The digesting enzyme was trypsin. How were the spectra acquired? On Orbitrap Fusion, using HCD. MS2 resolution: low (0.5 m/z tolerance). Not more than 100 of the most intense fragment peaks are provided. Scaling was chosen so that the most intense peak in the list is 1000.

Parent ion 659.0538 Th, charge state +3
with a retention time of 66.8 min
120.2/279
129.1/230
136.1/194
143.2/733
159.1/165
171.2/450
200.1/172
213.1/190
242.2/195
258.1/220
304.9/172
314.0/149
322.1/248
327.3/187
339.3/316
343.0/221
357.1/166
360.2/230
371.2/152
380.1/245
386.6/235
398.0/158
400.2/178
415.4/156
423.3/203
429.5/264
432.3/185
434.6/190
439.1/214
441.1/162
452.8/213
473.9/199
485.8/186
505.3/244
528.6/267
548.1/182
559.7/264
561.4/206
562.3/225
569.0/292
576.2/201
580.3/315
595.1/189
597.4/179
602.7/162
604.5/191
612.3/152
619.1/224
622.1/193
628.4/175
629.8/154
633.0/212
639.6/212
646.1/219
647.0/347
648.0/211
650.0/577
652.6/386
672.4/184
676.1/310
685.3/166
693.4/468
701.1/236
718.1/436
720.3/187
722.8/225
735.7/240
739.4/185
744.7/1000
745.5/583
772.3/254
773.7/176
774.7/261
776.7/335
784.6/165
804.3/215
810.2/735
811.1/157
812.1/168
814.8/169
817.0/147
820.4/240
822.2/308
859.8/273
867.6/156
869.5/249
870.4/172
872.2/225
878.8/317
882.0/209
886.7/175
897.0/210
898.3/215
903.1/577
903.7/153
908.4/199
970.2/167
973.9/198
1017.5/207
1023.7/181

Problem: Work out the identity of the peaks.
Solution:
mz,ion
739.4,y6
604.5,y12++
633.0,y13++ +G
718.1,y15++ +GL
774.7,y16++ +L
859.8,y18++ +VA
903.1,y19++ +S
171.2,b2 +AV
258.1,b3 +S
357.1,b4 +V
619.1,b15++
339.3,b4-H2O
580.3,b7-H2O
693.4,b8-H2O
143.2,a2
548.1,b13++ or y11++
810.2,y17++ or y7
1023.7,b12 or y10

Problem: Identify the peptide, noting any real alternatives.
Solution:
1. AVSVALGLGIAAAAAQPRPNK: 99%

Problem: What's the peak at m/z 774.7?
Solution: m/z 774.7 is labelled y16++, which refers to the last 16 residues (LGLGIAAAAAQPRPNK), charge 2+.

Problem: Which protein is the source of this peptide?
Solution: DUF2892 domain-containing protein (KEC54_22630, A0A1P8QX53), residues 21 to 41.